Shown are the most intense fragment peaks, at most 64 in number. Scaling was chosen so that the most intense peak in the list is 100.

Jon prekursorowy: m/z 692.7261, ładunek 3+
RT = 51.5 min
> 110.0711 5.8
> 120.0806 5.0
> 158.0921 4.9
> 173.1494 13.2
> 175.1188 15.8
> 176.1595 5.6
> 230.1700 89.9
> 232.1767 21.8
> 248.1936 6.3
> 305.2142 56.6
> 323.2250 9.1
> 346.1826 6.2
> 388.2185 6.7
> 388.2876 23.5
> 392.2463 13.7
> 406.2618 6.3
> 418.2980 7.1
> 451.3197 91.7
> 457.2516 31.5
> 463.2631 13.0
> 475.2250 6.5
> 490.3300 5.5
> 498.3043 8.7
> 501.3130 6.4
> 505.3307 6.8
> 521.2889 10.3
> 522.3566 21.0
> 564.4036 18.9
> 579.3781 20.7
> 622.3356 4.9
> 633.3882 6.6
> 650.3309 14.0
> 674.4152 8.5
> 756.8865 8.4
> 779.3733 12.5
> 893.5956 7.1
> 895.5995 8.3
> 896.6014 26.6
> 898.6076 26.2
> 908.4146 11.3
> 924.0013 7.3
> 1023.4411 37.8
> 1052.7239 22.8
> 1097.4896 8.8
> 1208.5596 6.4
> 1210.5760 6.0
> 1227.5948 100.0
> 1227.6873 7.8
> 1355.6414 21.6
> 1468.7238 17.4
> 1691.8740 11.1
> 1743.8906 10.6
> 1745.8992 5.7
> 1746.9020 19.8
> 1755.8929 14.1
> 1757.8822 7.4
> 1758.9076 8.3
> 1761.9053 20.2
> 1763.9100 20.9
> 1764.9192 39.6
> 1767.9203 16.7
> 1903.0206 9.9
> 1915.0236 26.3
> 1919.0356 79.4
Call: [TMTpro]-SEEEEDGK[TMTpro]LK[TMTpro] - confident, 99%
Modifications: a TMTpro tag on the N-terminus, a TMTpro tag on K8 and a TMTpro tag on K10
Elemental formula: C71[13C]21H153N15[15N]6O31
Theoretical neutral mass: 2075.1568 Da
Matched intensity: 23%
Bond coverage: 8 of 9
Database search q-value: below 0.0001
Organism: Mus musculus
Neutral mass: 2075.156 Da
Fragment assignments:
- cleaved tag, 305.2142
- b1, 392.2463
- y1, 451.3197
- b2, 521.2889
- y2, 564.4036
- a3, 622.3356
- b3, 650.3309
- b8 2+, 756.8865
- b4, 779.3733
- b5, 908.4146
- b6, 1023.4411

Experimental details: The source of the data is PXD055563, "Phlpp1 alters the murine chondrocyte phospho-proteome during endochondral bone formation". The specimen is from Mus musculus. The sample: material: chondrocytes; extract: total protein (unenriched); fraction: 06. The peptides result from digestion with trypsin. For these measurements the instrument was Orbitrap Fusion Lumos.